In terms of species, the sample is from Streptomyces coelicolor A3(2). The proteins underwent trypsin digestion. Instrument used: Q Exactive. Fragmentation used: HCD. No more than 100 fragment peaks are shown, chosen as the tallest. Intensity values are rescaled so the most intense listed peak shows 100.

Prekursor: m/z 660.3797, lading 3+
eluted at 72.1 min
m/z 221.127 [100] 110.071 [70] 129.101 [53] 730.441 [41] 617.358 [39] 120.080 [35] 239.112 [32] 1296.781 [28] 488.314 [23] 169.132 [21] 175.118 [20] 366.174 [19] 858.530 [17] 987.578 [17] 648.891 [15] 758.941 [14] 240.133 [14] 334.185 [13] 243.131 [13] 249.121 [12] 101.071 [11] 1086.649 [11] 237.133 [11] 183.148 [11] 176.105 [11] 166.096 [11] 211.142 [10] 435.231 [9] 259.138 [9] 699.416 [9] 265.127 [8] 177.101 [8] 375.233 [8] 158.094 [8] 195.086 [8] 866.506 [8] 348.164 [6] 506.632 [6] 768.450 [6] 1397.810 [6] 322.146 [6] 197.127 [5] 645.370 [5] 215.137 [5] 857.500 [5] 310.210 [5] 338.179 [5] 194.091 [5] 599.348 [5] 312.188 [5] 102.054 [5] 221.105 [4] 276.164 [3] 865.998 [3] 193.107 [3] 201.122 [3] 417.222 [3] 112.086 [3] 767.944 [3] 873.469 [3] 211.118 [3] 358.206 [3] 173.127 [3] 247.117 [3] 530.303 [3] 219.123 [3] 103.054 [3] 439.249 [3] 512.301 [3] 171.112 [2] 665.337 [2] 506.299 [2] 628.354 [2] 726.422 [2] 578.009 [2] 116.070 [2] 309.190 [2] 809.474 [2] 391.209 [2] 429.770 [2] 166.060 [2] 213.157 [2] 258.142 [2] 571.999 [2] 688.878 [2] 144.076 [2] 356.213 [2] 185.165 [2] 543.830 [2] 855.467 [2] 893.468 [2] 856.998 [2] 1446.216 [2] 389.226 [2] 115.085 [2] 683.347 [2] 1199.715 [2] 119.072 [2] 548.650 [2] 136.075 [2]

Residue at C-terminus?
R (arginine).

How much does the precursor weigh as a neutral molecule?
Using (m/z − 1.00728) × 3, the mass is 1978.117 Da.

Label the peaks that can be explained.
m/z 175.118: y1 +R
m/z 276.164: y2 +T
m/z 375.233: y3 +V
m/z 488.314: y4 +L
m/z 617.358: y5 +E
m/z 730.441: y6 +I
m/z 858.530: y7 +K
m/z 429.770: y7^2
m/z 987.578: y8 +E
m/z 1086.649: y9 +V
m/z 543.830: y9^2
m/z 1199.715: y10 +I
m/z 1296.781: y11 +P
m/z 648.891: y11^2
m/z 1397.810: y12 +T
m/z 699.416: y12^2
m/z 767.944: y13^2 +H
m/z 865.998: y15^2 +PV
m/z 249.121: b2 +TF
m/z 683.347: b6
m/z 893.468: b8 +PI
m/z 158.094: y1-NH3
m/z 259.138: y2-NH3
m/z 358.206: y3-NH3
m/z 599.348: y5-H2O
m/z 758.941: y13-H2O^2
m/z 856.998: y15-H2O^2
m/z 857.500: y15-NH3^2
m/z 665.337: b6-H2O
m/z 221.127: a2
m/z 169.132: int. PV-CO
m/z 173.127: int. VT-CO
m/z 183.148: int. PI-CO
m/z 185.165: int. IV-CO
m/z 197.127: int. PV
m/z 201.122: int. VT
m/z 211.118: int. HT-CO
m/z 211.142: int. PI
m/z 213.157: int. IV
m/z 215.137: int. IE-CO
m/z 237.133: int. VH
m/z 239.112: int. HT
m/z 240.133: int. EK-H2O
m/z 243.131: int. IE
m/z 258.142: int. EK
m/z 310.210: int. PIV
m/z 312.188: int. TPI
m/z 334.185: int. PVH
m/z 338.179: int. VHT
m/z 356.213: int. IEL
m/z 435.231: int. PVHT
m/z 439.249: int. PIVE
m/z 645.370: int. PVHTPI
m/z 102.054: imm. E
m/z 110.071: imm. H
m/z 112.086: imm. R-NH3
m/z 120.080: imm. F

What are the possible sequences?
TFPVHTPIVEKIELVTR
Conf.: very high, 99%